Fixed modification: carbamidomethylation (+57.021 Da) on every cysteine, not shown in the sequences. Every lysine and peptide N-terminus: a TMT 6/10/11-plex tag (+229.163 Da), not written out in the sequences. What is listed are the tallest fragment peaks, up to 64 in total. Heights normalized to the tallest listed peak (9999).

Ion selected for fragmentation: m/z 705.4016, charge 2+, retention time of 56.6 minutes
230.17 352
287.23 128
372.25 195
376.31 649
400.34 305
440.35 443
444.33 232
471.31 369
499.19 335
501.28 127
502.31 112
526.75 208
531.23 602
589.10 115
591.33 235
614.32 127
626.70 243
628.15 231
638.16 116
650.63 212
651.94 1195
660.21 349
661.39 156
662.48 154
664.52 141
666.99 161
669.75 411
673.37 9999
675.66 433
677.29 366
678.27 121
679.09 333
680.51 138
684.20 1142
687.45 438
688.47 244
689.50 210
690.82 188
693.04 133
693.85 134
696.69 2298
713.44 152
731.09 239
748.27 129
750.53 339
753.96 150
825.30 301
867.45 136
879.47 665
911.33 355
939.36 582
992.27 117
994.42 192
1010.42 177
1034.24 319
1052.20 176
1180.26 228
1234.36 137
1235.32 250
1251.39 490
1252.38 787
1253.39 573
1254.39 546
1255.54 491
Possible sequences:
- WDEAFRK, probability 0.95
Mods: only the fixed ones; Backbone bonds with an ion: 3 of 6; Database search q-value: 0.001
Ion assignments:
230.17 352 "?"
287.23 128 "?"
372.25 195 "?"
376.31 649 "y1"
400.34 305 "?"
440.35 443 "y5^2"
444.33 232 "?"
471.31 369 "?"
499.19 335 "?"
501.28 127 "?"
502.31 112 "?"
526.75 208 "?"
531.23 602 "b2"
589.10 115 "?"
591.33 235 "?"
614.32 127 "?"
626.70 243 "?"
628.15 231 "?"
638.16 116 "?"
650.63 212 "?"
651.94 1195 "?"
660.21 349 "b3"
661.39 156 "?"
662.48 154 "?"
664.52 141 "?"
666.99 161 "?"
669.75 411 "?"
673.37 9999 "?"
675.66 433 "?"
677.29 366 "?"
678.27 121 "?"
679.09 333 "?"
680.51 138 "?"
684.20 1142 "?"
687.45 438 "?"
688.47 244 "?"
689.50 210 "?"
690.82 188 "?"
693.04 133 "?"
693.85 134 "?"
696.69 2298 "precursor-18^2"
713.44 152 "?"
731.09 239 "?"
748.27 129 "?"
750.53 339 "y4"
753.96 150 "?"
825.30 301 "?"
867.45 136 "?"
879.47 665 "y5"
911.33 355 "?"
939.36 582 "?"
992.27 117 "?"
994.42 192 "?"
1010.42 177 "?"
1034.24 319 "?"
1052.20 176 "?"
1180.26 228 "?"
1234.36 137 "?"
1235.32 250 "?"
1251.39 490 "?"
1252.38 787 "?"
1253.39 573 "?"
1254.39 546 "?"
1255.54 491 "?"

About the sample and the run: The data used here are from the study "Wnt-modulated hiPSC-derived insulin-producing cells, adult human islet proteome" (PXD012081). Sampled organism(s): Homo sapiens. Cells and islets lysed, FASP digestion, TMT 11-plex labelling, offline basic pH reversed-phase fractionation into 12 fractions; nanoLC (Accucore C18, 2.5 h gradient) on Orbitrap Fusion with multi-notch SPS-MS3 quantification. Conditions of this sample: run type: fraction series; material: hiPSC-derived pancreatic endocrine cells and adult pancreatic islets (mixed in TMT pool); extract: basic pH reversed-phase peptide fraction. Digestion enzyme: trypsin. Setup: Orbitrap Fusion, CID. Fragments were measured at unit resolution, so match them within 0.5 m/z.